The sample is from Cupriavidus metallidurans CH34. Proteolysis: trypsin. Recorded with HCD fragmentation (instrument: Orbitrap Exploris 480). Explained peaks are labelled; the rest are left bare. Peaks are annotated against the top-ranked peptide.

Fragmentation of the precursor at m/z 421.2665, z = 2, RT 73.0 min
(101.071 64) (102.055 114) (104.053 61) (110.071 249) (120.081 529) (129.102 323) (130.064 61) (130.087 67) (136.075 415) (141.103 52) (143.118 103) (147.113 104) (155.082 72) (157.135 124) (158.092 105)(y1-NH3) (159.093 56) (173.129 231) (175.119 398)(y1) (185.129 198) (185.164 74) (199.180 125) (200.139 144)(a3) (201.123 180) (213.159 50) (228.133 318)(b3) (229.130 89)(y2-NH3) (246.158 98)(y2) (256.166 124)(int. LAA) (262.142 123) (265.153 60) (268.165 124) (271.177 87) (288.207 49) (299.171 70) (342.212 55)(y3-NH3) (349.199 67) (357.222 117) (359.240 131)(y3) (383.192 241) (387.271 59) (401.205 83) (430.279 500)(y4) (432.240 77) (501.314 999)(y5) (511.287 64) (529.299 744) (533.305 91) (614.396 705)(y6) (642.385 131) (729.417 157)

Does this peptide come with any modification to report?
Negative.

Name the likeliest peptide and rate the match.
GGILAAIAR [very high, 99%]

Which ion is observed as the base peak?
The peak at m/z 501.314 is assigned to y5, which represents the last 5 residues (AAIAR), charge 1+.